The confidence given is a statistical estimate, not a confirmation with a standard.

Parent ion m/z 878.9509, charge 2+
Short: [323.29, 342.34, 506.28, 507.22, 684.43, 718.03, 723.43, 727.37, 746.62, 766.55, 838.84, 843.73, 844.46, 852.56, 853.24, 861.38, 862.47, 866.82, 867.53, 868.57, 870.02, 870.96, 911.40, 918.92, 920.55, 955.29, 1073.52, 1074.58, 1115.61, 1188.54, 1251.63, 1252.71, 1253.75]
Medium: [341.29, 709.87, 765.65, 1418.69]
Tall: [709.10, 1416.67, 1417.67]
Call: NLIPMDPNGLADPYVK (confidence 0.90)
Mods: none
Calculated monoisotopic mass: 1755.8866 Da
Bond coverage: 5 of 15
Neutral mass: 1755.887 Da
Ions assigned: 323.29 -> b3-18, 341.29 -> b3, 506.28 -> y4, 507.22 -> y4+i, 684.43 -> b6, 709.10 -> y13^2, 765.65 -> y14^2, 844.46 -> y8-18, 870.02 -> precursor-18^2, 1073.52 -> y10, 1074.58 -> y10+i, 1188.54 -> y11, 1251.63 -> b12, 1252.71 -> b12+i, 1416.67 -> y13, 1417.67 -> y13+i

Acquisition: Source species: Magallana gigas. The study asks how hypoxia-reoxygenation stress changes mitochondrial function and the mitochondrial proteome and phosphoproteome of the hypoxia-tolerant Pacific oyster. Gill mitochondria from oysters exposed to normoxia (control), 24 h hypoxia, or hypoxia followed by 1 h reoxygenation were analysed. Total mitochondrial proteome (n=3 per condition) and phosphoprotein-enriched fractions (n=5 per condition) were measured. Sample conditions: material: gill mitochondria; extract: phosphoprotein-enriched mitochondrial proteins. Peptides were produced with trypsin as the protease. Fragment tolerance: 0.5 m/z.